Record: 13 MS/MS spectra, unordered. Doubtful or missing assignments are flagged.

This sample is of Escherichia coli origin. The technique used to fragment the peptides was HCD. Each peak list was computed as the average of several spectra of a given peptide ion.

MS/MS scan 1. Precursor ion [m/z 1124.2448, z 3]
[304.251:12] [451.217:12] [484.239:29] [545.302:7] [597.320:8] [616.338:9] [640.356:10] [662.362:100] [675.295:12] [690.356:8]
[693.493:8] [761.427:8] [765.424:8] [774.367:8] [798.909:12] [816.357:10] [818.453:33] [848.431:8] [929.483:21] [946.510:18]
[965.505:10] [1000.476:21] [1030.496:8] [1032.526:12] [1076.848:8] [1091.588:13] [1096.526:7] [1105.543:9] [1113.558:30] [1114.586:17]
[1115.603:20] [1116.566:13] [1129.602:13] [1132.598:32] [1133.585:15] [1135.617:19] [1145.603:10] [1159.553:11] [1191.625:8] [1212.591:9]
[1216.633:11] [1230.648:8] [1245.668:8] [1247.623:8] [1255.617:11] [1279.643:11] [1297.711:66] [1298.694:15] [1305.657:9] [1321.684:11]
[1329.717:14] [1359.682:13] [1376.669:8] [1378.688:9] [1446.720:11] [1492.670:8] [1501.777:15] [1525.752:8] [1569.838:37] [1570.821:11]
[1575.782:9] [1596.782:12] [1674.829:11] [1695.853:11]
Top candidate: AEIAAIALN(deam)PQM(ox)PDFNNTILALEQSGELLTR, probability 25% or AEIAAIALNPQM(ox)PDFNN(deam)TILALEQSGELLTR, probability 15% or AEIAAIALNPQM(ox)PDFN(deam)NTILALEQSGELLTR, probability 15%
Peak annotations (top candidate):
ion	m/z
b7	640.356
b10	965.505
y9	1032.526
y10	1145.603
y11	1216.633
y12	1329.717

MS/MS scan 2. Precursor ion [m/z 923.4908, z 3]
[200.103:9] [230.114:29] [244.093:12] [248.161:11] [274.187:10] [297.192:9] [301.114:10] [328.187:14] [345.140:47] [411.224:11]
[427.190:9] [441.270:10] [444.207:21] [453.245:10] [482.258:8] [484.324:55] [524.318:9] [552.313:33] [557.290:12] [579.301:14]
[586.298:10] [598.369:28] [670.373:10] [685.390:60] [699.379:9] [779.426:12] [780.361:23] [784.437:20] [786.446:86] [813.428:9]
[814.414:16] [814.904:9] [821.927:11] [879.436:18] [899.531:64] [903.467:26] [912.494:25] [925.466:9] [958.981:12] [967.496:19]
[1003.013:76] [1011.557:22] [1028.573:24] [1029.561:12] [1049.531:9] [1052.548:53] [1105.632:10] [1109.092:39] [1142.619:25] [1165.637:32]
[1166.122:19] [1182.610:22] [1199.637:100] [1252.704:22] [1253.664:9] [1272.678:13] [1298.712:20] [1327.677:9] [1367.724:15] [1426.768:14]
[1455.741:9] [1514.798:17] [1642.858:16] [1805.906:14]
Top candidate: AGIPAGVFN(deam)VVTGSAGAVGNELTSNPLVR, probability 90%
Modified residues: deamidation on N9
Peak annotations:
ion	m/z
internal AGA	200.103
internal NE	244.093
y2	274.187
internal GNE	301.114
y4	484.324
y5	598.369
y7	786.446
y8	899.531
y9	1028.573
y9 M+1	1029.561
y10	1142.619
y11-NH3	1182.610
y11	1199.637
y12	1298.712
y14	1426.768

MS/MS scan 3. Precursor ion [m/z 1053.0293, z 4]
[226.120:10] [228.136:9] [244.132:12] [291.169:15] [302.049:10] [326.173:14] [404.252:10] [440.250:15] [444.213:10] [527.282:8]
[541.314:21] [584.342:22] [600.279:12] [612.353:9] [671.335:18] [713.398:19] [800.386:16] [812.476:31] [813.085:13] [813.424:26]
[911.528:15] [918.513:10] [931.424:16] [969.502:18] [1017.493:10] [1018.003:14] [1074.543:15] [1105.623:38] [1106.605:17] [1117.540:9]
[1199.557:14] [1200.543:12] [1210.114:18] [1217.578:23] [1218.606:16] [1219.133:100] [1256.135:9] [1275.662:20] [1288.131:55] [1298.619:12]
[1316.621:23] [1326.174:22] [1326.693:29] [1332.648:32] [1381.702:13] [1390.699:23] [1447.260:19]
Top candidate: AKEDNIEMQGTVLETLPNTMFRVELEN(deam)GHVVTAHISGK, probability 75% or AKEDNIEMQGTVLETLPN(deam)TMFRVELENGHVVTAHISGK, probability 15%
Protein's organism: Escherichia coli
Peak annotations (top candidate):
ion	m/z
internal NI	228.136
y3	291.169
y4	404.252
b4	444.213
y5	541.314
b11-H2O++	600.279
y6	612.353
b6	671.335
y7	713.398
b7	800.386
y8	812.476
y22+++	813.085
y22+++ M+1	813.424
y9	911.528
b8	931.424
y11	1105.623
b11-H2O	1199.557
b11-NH3	1200.543
y22-H2O++	1210.114
b11	1217.578
y22++	1219.133
y23++	1275.662
b12-H2O	1298.619
b12	1316.621
y24++	1326.174
y24++ M+1	1326.693
y13-NH3	1332.648
y25-H2O++	1381.702
y25++	1390.699
y26++	1447.260

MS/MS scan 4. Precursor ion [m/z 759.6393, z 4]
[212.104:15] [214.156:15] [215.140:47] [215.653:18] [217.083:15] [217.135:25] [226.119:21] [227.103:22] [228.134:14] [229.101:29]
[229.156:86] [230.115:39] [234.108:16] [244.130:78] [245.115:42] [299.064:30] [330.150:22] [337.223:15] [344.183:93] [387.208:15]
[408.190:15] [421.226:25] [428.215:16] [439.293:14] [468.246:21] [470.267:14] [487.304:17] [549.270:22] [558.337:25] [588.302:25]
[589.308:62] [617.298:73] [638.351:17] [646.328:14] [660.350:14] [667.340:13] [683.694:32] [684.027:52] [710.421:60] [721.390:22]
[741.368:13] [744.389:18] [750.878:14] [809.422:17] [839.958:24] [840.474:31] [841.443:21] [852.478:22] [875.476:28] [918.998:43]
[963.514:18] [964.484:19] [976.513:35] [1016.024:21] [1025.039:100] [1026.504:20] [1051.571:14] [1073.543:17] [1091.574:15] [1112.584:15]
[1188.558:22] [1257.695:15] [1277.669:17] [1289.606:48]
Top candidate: AIMASDLGLN(deam)PN(deam)SAGSDIRVPLPPLTEER, probability 90%
Modified residues: deamidation on N10 and deamidation on N12; Protein's organism: Escherichia coli
Peak annotations:
ion	m/z
internal LTE	344.183
b4	387.208
y7++	421.226
internal PPLTEE	667.340
y19+++	683.694
y19+++ M+1	684.027
y12++	710.421
b8-H2O	741.368
y6	744.389
y15++	839.958
y7	841.443
y16++	875.476
y17++	918.998
y18++	976.513
y19-H2O++	1016.024
y19++	1025.039
y9	1051.571
y20-H2O++	1073.543

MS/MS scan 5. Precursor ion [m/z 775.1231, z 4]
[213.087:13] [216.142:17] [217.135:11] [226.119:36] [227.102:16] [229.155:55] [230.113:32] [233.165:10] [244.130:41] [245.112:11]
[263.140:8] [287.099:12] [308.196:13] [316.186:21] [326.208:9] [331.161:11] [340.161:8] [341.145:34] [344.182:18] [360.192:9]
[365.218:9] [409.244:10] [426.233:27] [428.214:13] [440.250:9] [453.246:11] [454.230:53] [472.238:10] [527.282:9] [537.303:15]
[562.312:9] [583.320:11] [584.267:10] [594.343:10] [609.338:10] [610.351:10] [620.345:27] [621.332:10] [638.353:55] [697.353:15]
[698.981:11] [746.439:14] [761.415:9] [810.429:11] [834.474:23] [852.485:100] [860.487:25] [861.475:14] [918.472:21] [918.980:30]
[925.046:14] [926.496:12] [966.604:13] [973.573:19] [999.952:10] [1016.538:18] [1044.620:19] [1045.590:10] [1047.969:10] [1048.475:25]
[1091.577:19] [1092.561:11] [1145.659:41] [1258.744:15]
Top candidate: ADNSMFIGN(deam)DPVTDETMITALNALTEGKK, probability 45% or ADN(deam)SMFIGNDPVTDETMITALNALTEGKK, probability 45%
Protein's organism: Escherichia coli
Peak annotations (top candidate):
ion	m/z
y7-NH3++	365.218
y5	562.312
y7	746.439
y15++	810.429
y8	860.487
y17++	918.472
y17++ M+1	918.980
y9	973.573
y19++	1016.538
y10	1044.620
y11	1145.659
y12	1258.744

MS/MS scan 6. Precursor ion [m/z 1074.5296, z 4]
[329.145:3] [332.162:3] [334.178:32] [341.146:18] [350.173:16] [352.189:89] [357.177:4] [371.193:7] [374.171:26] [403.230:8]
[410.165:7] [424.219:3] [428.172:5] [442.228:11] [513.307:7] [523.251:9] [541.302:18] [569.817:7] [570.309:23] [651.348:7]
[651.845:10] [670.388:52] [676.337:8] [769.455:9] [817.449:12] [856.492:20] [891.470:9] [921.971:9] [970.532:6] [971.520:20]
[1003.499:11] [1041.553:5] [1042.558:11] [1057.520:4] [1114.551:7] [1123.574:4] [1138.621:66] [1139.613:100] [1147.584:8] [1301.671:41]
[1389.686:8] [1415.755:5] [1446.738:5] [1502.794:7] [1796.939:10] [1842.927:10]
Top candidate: AGIEAVYLSGWQVAADANLAASMYPDQSLYPAN(deam)SVPAVVER, probability 90%
Modified residues: deamidation on N33; Protein's organism: Escherichia coli
Peak annotations:
ion	m/z
internal AADA	329.145
internal YPA	332.162
internal AVY	334.178
internal PDQ	341.146
internal VAAD	357.177
b4	371.193
y3	403.230
b5-H2O	424.219
b5	442.228
a6	513.307
b6	541.302
y11++	570.309
y12++	651.845
y6	670.388
y7	769.455
b8	817.449
y8	856.492
y17++	921.971
y9	971.520
y18++	1003.499
y10	1042.558
y11	1139.613
b11	1147.584
y13	1415.755
y14	1502.794
y17	1842.927

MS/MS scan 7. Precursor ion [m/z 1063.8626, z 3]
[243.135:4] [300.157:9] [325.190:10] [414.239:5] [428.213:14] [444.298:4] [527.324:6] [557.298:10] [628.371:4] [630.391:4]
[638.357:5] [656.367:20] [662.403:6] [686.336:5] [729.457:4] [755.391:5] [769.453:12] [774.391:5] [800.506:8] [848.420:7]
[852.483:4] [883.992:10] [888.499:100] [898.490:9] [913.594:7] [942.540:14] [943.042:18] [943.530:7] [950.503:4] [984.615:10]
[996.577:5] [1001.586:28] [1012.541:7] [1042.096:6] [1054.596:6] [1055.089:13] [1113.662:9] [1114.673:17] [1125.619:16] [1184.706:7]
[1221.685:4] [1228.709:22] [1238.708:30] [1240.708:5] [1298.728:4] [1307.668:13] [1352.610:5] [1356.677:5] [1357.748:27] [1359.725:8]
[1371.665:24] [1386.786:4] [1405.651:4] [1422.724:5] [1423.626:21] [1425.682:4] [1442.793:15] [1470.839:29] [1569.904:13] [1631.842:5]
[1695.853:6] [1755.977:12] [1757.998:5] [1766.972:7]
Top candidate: AKGMN(deam)TAVGDEGGYAPNLGSNAEALAVIAEAVK, probability 90%
Modified residues: deamidation on N5; Protein's organism: Escherichia coli
Peak annotations:
ion	m/z
y6	630.391
y7	729.457
y16-H2O++	769.453
b8	774.391
y8	800.506
y18++	883.992
y9	913.594
y10	984.615
y11	1113.662
y12	1184.706
y13	1298.728
b14	1352.610
b15-H2O	1405.651
b15	1423.626
y15	1442.793
y18	1766.972

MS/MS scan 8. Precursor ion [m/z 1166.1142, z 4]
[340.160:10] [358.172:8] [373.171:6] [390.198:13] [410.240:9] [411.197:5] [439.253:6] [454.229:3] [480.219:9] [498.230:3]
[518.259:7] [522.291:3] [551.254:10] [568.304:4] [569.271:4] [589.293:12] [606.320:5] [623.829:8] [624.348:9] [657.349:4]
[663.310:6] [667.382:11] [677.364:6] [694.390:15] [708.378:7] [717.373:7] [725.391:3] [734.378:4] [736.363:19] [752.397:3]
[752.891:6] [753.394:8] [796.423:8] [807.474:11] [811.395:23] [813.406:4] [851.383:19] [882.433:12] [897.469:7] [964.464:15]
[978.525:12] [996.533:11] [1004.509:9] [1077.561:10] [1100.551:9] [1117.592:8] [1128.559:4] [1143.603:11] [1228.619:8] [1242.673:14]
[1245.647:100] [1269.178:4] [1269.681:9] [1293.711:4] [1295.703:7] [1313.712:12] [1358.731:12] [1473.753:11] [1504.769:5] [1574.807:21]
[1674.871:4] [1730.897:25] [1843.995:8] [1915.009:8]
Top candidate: AAQSPLVETVFVAPGN(deam)AGTALEPALQNVAIGVTDIPALLDFAQNEK, probability 65% or AAQSPLVETVFVAPGNAGTALEPALQN(deam)VAIGVTDIPALLDFAQNEK, probability 35%
Protein's organism: Escherichia coli
Peak annotations (top candidate):
ion	m/z
b4-H2O	340.160
b4	358.172
y3-NH3	373.171
y3	390.198
internal PALQ	410.240
internal PLVE	439.253
y4	518.259
b6	568.304
y5	589.293
b7	667.382
y6	736.363
b8	796.423
y7	851.383
b9	897.469
y8	964.464
b10-H2O	978.525
b10	996.533
y9	1077.561
b11	1143.603
y11-NH3	1228.619
b12	1242.673
y11	1245.647
y24++	1269.178
y24++ M+1	1269.681
b13-H2O	1295.703
b13	1313.712
y12	1358.731
y13	1473.753
y14	1574.807
y33++	1674.871
y16	1730.897
y17	1843.995
y18	1915.009

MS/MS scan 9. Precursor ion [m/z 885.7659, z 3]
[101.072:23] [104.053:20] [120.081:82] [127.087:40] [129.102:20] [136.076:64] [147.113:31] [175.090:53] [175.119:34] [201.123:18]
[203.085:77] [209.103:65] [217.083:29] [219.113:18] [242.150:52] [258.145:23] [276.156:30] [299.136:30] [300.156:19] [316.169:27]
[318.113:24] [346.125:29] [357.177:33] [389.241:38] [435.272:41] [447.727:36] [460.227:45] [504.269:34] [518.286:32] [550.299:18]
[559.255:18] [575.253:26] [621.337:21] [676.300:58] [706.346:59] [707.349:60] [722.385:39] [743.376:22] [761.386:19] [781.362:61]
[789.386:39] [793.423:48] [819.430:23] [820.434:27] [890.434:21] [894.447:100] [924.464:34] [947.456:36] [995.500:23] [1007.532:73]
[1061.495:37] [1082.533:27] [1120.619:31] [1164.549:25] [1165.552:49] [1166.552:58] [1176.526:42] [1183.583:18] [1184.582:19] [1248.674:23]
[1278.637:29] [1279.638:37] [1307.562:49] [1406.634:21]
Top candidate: AHPDVFNILLQ(deam)VMDNGTLTDNNGR, probability 75% or AHPDVFNILLQVMDN(deam)GTLTDNNGR, probability 20%
Protein's organism: Escherichia coli
Peak annotations (top candidate):
ion	m/z
immonium M	104.053
immonium F	120.081
y1	175.119
b2	209.103
internal TD	217.083
b8++	447.727
y4	460.227
b9++	504.269
y5	575.253
y6	676.300
b7	781.362
y7	789.386
y8	890.434
b8	894.447
y9	947.456
b9	1007.532
y10	1061.495
b10	1120.619
y11	1176.526
y12	1307.562
y13	1406.634

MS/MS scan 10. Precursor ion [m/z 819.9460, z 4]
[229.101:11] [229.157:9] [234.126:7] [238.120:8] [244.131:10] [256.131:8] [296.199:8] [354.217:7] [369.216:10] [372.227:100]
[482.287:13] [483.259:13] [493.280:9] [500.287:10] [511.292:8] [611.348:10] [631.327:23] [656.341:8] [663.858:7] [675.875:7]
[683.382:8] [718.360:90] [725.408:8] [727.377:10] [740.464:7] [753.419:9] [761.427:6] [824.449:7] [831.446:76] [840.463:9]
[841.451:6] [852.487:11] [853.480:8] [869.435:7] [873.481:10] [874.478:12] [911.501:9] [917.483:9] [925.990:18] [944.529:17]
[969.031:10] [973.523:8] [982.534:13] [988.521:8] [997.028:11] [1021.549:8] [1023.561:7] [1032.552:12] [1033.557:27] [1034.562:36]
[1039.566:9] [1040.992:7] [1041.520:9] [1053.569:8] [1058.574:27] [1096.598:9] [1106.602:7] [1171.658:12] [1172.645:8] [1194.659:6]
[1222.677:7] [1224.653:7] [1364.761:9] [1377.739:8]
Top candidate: AAPGTILEANKQGIQVATGDGILNLLSMQPAGK, probability 90%
Modified residues: none
Peak annotations:
ion	m/z
internal PGT-H2O	238.120
internal PGT	256.131
y4-H2O	354.217
internal PGTI	369.216
y4	372.227
y5-NH3	483.259
b6-H2O	493.280
y5	500.287
b6	511.292
internal PGTILE	611.348
y6	631.327
y7	718.360
b8	753.419
y8	831.446
b18-H2O++	873.481
y9	944.529
b21-NH3++	988.521
b21++	997.028
y21-NH3++	1033.557
b22++	1053.569
y10	1058.574
y11	1171.658
y11 M+1	1172.645
b12	1194.659
b14	1364.761

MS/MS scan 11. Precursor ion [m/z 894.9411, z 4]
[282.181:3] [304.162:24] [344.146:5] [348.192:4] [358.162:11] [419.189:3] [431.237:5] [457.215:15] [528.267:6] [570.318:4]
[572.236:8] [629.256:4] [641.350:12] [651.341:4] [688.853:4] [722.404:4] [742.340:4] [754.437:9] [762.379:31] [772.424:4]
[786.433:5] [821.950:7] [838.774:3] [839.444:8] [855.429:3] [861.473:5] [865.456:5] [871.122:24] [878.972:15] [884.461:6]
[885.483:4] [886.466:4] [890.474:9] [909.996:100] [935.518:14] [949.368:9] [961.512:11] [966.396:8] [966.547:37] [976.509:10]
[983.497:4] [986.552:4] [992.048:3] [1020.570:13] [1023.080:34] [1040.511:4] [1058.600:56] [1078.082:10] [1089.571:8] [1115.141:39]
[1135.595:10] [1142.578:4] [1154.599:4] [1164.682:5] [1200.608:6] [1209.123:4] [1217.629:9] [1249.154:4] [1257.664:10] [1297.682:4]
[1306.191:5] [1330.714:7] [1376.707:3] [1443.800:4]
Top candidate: ALYC(cam)TENNPPFDN(deam)GLLNAQLLQQAKPFVDER, probability 99%
Modified residues: carbamidomethylation on C4 and deamidation on N13; Protein's organism: Escherichia coli
Peak annotations:
ion	m/z
y2	304.162
internal VDE	344.146
b3	348.192
y3	419.189
internal PPFD	457.215
internal PPFDN(deam)	572.236
internal PPFDN(deam)G	629.256
y12++	722.404
y6	762.379
y13++	786.433
y14++	821.950
y22+++	838.774
y23+++	871.122
y15++	878.972
y7	890.474
y16++	935.518
b8-NH3	949.368
y8	961.512
b8	966.396
y17++	992.048
y18++	1020.570
y19++	1078.082
y9	1089.571
y20++	1135.595
y10-NH3	1200.608
y21++	1209.123
y10	1217.629
y22-NH3++	1249.154
y22++	1257.664
y23++	1306.191
y11	1330.714
y12	1443.800

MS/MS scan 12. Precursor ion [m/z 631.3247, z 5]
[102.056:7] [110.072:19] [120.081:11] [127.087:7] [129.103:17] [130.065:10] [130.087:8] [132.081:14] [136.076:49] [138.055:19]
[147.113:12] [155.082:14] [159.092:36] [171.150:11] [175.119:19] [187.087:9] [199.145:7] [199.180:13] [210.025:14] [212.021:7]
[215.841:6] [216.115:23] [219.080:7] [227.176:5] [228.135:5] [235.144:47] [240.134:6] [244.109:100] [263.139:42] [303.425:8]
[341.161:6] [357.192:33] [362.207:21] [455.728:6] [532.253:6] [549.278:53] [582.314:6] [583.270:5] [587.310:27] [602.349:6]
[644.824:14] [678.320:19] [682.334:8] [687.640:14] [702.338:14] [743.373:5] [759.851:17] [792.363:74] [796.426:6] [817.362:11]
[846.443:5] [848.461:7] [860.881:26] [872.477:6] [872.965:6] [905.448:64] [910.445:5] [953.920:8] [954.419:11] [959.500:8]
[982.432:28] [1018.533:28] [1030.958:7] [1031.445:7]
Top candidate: AM(ox)VQHVIDAAN(deam)ELGAAHVHLVYGHGGDLLK, probability 90%
Modified residues: oxidation on M2 and deamidation on N11; Protein's organism: Escherichia coli
Peak annotations:
ion	m/z
immonium E	102.056
immonium H	110.072
y1-H2O	129.103
y1-NH3	130.087
immonium Y	136.076
y1	147.113
b2-CH4SO	155.082
b2	219.080
b8++	455.728
b5	583.270
y6	602.349
b6	682.334
y8	796.426
b8-CH4SO	846.443
y17++	872.477
y17++ M+1	872.965
b8	910.445
y9	959.500

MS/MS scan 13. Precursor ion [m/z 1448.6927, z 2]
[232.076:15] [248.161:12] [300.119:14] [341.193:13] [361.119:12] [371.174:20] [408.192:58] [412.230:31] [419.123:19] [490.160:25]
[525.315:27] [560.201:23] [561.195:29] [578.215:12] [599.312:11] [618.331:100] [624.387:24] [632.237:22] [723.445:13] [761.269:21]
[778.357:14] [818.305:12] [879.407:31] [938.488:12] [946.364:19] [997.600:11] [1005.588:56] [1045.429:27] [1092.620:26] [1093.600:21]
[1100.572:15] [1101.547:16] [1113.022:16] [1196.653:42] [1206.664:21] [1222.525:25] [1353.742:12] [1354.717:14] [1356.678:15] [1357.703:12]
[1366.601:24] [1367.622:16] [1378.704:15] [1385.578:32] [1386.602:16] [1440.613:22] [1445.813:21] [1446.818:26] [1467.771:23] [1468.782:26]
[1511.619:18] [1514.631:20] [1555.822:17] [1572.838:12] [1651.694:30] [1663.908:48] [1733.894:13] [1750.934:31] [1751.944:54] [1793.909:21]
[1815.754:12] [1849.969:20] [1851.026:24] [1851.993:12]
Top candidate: AC(cam)EEAAEGQVVSPVN(deam)FN(deam)SPGQVVIAGHK, probability 98%
Modified residues: carbamidomethylation on C2, deamidation on N15 and deamidation on N17; Protein's organism: Escherichia coli
Peak annotations:
ion	m/z
b2	232.076
internal N(deam)SP	300.119
y3	341.193
b3	361.119
y4	412.230
internal C(cam)EE	419.123
b4	490.160
y5	525.315
b5	561.195
y6	624.387
b6	632.237
y7	723.445
b7	761.269
b8	818.305
b9	946.364
y10	1005.588
b10	1045.429
y11	1092.620
y13	1354.717
y18	1851.993